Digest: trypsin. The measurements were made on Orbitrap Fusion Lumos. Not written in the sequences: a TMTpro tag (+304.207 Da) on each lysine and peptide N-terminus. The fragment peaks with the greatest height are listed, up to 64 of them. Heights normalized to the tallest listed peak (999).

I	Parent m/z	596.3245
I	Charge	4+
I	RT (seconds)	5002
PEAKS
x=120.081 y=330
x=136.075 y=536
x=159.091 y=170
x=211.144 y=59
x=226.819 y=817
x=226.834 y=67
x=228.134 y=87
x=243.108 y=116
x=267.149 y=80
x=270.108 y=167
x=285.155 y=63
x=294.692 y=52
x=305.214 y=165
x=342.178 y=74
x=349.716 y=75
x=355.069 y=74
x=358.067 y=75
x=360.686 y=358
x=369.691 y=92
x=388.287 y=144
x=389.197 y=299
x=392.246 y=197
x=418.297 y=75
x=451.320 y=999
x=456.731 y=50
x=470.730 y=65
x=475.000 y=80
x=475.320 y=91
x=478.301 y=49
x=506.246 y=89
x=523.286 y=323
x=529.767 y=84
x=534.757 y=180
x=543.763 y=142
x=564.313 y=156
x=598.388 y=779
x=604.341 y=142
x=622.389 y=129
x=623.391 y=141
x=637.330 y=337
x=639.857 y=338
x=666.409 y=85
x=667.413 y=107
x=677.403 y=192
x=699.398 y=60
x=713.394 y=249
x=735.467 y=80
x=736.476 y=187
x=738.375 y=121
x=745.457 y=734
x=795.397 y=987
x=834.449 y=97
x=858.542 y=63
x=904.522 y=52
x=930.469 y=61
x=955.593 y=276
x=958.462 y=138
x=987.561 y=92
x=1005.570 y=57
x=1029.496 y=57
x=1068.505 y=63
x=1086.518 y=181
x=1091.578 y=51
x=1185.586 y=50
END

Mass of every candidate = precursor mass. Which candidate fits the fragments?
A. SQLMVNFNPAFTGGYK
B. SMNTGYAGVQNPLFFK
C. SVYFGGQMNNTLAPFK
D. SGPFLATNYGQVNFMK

B, SMNTGYAGVQNPLFFK. Ion matches (b and y): 2 for A, 15 for B, 3 for C and 3 for D.

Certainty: 99%
Assignments: immonium F at 120.081, immonium Y at 136.075, int PL at 211.144, int VQ at 228.134, int QN at 243.108, int GVQ at 285.155, tag ion at 305.214, int VQN at 342.178, b1 at 392.246, y1 at 451.320, y5++ at 478.301, b2 at 523.286, y2 at 598.388, b3 at 637.330, b4 at 738.375, y3 at 745.457, b5 at 795.397, y4 at 858.542, a6 at 930.469, y5 at 955.593, b6 at 958.462, b7 at 1029.496, b8-H2O at 1068.505, b8 at 1086.518, b9 at 1185.586